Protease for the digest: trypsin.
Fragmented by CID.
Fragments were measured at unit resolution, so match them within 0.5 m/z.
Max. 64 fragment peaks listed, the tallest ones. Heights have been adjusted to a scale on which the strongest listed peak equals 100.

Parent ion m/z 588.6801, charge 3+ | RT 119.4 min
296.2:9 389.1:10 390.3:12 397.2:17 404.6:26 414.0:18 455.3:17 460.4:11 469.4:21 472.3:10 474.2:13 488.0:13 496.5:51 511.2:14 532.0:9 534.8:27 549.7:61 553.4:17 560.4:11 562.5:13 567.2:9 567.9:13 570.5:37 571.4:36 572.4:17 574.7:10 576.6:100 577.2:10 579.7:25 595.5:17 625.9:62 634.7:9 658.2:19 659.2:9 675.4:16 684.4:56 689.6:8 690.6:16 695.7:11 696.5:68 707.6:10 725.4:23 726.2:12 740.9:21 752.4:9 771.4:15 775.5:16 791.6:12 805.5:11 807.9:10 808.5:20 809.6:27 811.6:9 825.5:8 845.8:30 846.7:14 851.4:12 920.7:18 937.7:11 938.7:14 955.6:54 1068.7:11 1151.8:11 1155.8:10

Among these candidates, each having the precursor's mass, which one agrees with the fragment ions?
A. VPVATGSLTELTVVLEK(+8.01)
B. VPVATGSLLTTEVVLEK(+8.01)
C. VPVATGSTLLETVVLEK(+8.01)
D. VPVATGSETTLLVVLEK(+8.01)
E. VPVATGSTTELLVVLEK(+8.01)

The answer is A. In terms of matched b and y ions, the counts are 12 for A, 7 for B, 10 for C, 6 for D and 5 for E.

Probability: 99%
Peak identities: b3 296.2, y3 397.2, b9++ 414.0, y4 496.5, b11++ 534.8, y10++ 577.2, y5 595.5, b13-H2O++ 625.9, b14++ 684.4, y6 696.5, y7-H2O 791.6, b16++ 805.5, b9-H2O 808.5, y7 809.6, y8 938.7, b10 955.6, b11 1068.7